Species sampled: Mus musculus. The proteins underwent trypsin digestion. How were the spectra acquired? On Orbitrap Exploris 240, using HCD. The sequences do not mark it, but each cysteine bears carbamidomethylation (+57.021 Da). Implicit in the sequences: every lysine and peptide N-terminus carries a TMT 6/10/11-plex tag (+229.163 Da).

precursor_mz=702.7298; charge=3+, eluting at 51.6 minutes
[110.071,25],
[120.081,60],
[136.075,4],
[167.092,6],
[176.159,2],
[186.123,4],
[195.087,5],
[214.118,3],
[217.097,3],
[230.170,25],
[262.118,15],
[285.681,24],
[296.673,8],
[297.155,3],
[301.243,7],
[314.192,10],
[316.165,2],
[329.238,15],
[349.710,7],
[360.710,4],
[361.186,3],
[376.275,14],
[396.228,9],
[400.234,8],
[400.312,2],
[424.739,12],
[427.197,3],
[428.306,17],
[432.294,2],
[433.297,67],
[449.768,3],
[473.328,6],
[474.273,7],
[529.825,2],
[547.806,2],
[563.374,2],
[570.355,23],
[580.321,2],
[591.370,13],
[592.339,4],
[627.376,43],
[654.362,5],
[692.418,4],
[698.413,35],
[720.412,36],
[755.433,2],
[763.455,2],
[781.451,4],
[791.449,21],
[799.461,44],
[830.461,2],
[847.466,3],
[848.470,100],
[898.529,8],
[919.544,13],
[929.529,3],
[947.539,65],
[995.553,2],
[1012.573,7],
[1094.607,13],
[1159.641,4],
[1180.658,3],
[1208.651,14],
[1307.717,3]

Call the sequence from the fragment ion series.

Precursor m/z 702.7298, charge 3+, neutral mass 2105.168 Da.

y ladder, starting at 19.018 for water plus a proton, read from the C-terminus:
y1 376.275: +357.257 = K(+229.16)
y2 433.297: +57.022 = G
y3 570.355: +137.058 = H
y4 627.376: +57.021 = G
y5 698.413: +71.037 = A
y6 799.461: +101.048 = T
y7 898.529: +99.068 = V
y8 1012.573: +114.044 = N
y9 1159.641: +147.068 = F
Step from the last y ion to MH+: 946.53 = residues not identified by this step

b series, read from the N-terminus, starting from a proton (1.007):
b1 329.238: +328.231 = V with the terminal +229.16
b2 428.306: +99.068 = V
b3 591.370: +163.064 = Y
b4 720.412: +129.042 = E
b5 791.449: +71.037 = A
b6 848.470: +57.021 = G
b7 947.539: +99.069 = V
b8 1094.607: +147.068 = F
b9 1208.651: +114.044 = N
b10 1307.717: +99.066 = V

Spectrum assigned to VVYEAGVFNVTAGHGK (calc. 2105.168 Da).

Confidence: 0.99
Peaks accounted for: 110.071 (Imm-H), 120.081 (Imm-F), 136.075 (Imm-Y), 167.092 (int GH-CO), 186.123 (int NV-CO), 195.087 (int GH), 214.118 (int NV), 230.170 (intact tag), 262.118 (int FN), 285.681 (y3(2+)), 301.243 (a1), 314.192 (y4(2+)), 329.238 (b1), 349.710 (y5(2+)), 361.186 (int VFN), 376.275 (y1), 400.234 (y6(2+)), 400.312 (a2), 428.306 (b2), 433.297 (y2), 449.768 (y7(2+)), 563.374 (a3), 570.355 (y3), 580.321 (y9(2+)), 591.370 (b3), 627.376 (y4), 692.418 (a4), 698.413 (y5), 720.412 (b4), 763.455 (a5), 781.451 (y6-H2O), 791.449 (b5), 799.461 (y6), 830.461 (b6-H2O), 848.470 (b6), 898.529 (y7), 919.544 (a7), 929.529 (b7-H2O), 947.539 (b7), 995.553 (y8-NH3), 1012.573 (y8), 1094.607 (b8), 1159.641 (y9), 1180.658 (a9), 1208.651 (b9), 1307.717 (b10)